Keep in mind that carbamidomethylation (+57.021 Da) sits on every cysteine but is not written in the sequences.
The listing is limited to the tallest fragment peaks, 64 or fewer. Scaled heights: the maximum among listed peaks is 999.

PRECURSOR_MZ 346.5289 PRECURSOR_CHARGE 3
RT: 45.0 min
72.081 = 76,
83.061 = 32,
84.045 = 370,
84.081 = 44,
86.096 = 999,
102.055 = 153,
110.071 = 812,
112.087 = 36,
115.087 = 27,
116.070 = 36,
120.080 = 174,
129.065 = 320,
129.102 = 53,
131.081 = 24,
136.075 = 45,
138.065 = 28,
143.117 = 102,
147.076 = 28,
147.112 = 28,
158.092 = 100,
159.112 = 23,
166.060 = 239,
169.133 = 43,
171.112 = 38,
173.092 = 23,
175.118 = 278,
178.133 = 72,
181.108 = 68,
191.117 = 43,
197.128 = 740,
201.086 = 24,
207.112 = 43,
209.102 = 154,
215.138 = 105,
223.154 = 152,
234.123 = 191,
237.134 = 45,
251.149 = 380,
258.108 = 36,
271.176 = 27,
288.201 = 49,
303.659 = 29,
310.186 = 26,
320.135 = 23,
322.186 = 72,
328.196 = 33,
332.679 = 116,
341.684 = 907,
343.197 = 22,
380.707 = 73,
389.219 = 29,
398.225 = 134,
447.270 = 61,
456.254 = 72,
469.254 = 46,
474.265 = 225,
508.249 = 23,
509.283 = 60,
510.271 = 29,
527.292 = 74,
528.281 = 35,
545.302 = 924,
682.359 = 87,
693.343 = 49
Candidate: EILHAEGIR
Conf.: almost certain, 99%
Modifications: none
Formula: C45H76N14O14
Monoisotopic mass: 1036.5665 Da
Matched intensity: 70%
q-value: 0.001
Organism: Mytilus edulis
Ions assigned: 175.118 = y1; 288.201 = y2; 474.265 = y4; 545.302 = y5; 682.359 = y6; 341.684 = y6 2+; 398.225 = y7 2+; 158.092 = y1-NH3; 271.176 = y2-NH3; 328.196 = y3-NH3; 456.254 = y4-H2O; 527.292 = y5-H2O; 332.679 = y6-H2O 2+; 389.219 = y7-H2O 2+; 102.055 = a1; 215.138 = a2; 143.117 = GI-CO internal; 171.112 = GI internal; 173.092 = AE-CO internal; 181.108 = HA-CO internal; 201.086 = AE internal; 209.102 = HA internal; 223.154 = LH-CO internal; 251.149 = LH internal; 258.108 = AEG internal; 322.186 = LHA internal; 84.045 = E-H2O immonium; 86.096 = L/I immonium; 110.071 = H immonium; 112.087 = R-NH3 immonium

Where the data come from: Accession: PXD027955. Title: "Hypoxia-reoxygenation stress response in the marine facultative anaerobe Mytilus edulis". The material is from Mytilus edulis. Experimental condition: material: digestive gland mitochondria; extract: phosphoprotein enrichment; treatment: normoxic control. The digest was prepared with trypsin. Recorded on Q Exactive.